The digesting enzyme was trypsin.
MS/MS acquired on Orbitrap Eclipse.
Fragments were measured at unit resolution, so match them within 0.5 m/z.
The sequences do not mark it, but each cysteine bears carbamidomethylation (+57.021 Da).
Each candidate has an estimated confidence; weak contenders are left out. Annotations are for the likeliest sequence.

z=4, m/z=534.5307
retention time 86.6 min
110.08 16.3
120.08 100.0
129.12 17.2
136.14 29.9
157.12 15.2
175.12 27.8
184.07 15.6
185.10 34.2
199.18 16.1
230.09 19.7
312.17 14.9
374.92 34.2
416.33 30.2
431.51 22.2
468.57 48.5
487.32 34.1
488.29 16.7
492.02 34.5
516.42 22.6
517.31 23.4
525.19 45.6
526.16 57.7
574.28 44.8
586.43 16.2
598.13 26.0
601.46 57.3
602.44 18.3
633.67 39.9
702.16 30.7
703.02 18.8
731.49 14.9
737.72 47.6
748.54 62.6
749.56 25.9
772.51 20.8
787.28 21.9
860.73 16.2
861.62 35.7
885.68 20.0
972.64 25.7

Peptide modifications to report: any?
No, none.

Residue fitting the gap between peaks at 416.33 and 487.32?
The residue mass of alanine (A) is 71.04, which matches the gap of 70.99.

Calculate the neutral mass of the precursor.
It comes to 2134.094 Da, via (m/z − 1.00728) × 4.

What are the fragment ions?
y1	175.12
y3	416.33
y4	487.32
y5	601.46
y6	748.54
y6^2	374.92
y7	861.62
y7^2	431.51
y11^2	633.67
y12^2	702.16
y12^3	468.57
y13^2	737.72
y13^3	492.02
y14^2	787.28
y14^3	525.19
y15^3	574.28
y16^3	598.13
b2	230.09
y1-18	157.12
y6-17	731.49
y15^2 or b16^2	860.73
H immonium	110.08
F immonium	120.08
Y immonium	136.14
y5 iso1	602.44
y6 iso1	749.56

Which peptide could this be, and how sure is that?
NDDAFVAHGAYLLFNAIKR (99%)

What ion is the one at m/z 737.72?
Identity of m/z 737.72: y13^2 - the last 13 residues (AHGAYLLFNAIKR), charge 2+.

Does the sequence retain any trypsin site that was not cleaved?
Yes; the enzyme missed 1, after K18.

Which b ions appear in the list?
b2.